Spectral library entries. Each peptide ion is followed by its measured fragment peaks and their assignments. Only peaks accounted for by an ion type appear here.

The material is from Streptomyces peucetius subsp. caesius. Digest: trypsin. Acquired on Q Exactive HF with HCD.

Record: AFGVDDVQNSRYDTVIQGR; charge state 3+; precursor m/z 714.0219
- (175.120 : 0.34) = y1+
- (191.118 : 0.88) = a2+
- (219.113 : 0.40) = b2+
- (228.133 : 0.10) = int. VQ
- (276.135 : 0.30) = b3+
- (330.130 : 0.07) = int. VDD
- (360.200 : 0.07) = y3+
- (473.279 : 0.07) = y4+
- (654.836 : 0.08) = y11++
- (673.401 : 0.25) = y6+
- (710.352 : 0.07) = y12-NH3++
- (718.866 : 0.17) = y12++
- (768.400 : 0.37) = y13++
- (825.911 : 0.28) = y14++
- (874.917 : 0.06) = y15-NH3++
- (883.429 : 0.65) = y15++
- (951.479 : 0.08) = y8+
- (961.474 : 1.00) = y17++
- (1291.631 : 0.06) = y11-NH3+
Assignment confidence: confident, 99%

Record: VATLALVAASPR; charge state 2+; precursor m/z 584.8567
- (86.097 : 0.97) = imm(L/I)
- (143.118 : 0.61) = a2+
- (171.113 : 0.55) = b2+
- (175.119 : 0.41) = y1+
- (187.144 : 0.58) = int. TL-CO
- (215.138 : 0.28) = int. TL
- (254.149 : 0.41) = b3-H2O+
- (255.146 : 0.26) = y2-NH3+
- (268.165 : 0.19) = int. ATL-H2O
- (272.163 : 0.31) = b3+
- (286.176 : 0.33) = int. ATL
- (359.203 : 0.21) = y3+
- (430.237 : 0.23) = y4+
- (456.284 : 0.18) = b5+
- (501.278 : 0.68) = y5+
- (600.346 : 0.93) = y6+
- (713.431 : 0.89) = y7+
- (784.467 : 1.00) = y8+
- (897.550 : 0.23) = b10+
- (998.592 : 0.21) = y10+
Assignment confidence: confident, 99%

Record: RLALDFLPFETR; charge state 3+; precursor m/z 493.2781
- (112.087 : 0.02) = imm(R-NH3)
- (120.081 : 0.51) = imm(F)
- (158.093 : 0.06) = y1-NH3+
- (175.119 : 0.17) = y1+
- (217.134 : 0.14) = int. PF-CO
- (245.129 : 0.09) = int. PF
- (259.141 : 0.03) = y2-NH3+
- (276.167 : 0.30) = y2+
- (325.169 : 0.22) = y5++
- (374.171 : 0.05) = int. PFE
- (387.200 : 0.02) = y3-H2O+
- (405.209 : 0.11) = y3+
- (454.312 : 0.02) = b4+
- (535.257 : 0.02) = y4-NH3+
- (552.275 : 0.22) = y4+
- (569.341 : 1.00) = b5+
- (632.307 : 0.04) = y5-NH3+
- (649.331 : 0.83) = y5+
- (716.409 : 0.51) = b6+
- (801.494 : 0.13) = a7+
- (829.494 : 0.07) = b7+
Assignment confidence: confident, 99%

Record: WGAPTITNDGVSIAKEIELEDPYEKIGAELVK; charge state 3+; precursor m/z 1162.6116
- (244.109 : 0.51) = b2+
- (246.182 : 0.12) = y2+
- (294.182 : 0.18) = int. PTI-H2O
- (312.193 : 0.10) = int. PTI
- (315.145 : 0.32) = b3+
- (359.266 : 0.09) = y3+
- (495.235 : 0.10) = b5-H2O+
- (598.336 : 0.12) = a6+
- (608.321 : 0.12) = b6-H2O+
- (616.368 : 0.28) = y6+
- (623.857 : 0.36) = y11++
- (626.329 : 0.14) = b6+
- (729.452 : 0.20) = y7+
- (986.590 : 0.10) = y9+
- (1187.637 : 0.09) = y21++
- (1246.706 : 1.00) = y11+
- (1265.689 : 0.14) = y23++
- (1361.732 : 0.25) = y12+
- (1430.738 : 0.24) = y26++
- (1490.778 : 0.19) = y13+
- (1586.330 : 0.11) = y29++
- (1603.862 : 0.16) = y14+
- (1732.899 : 0.14) = y15+
Assignment confidence: confident, 98%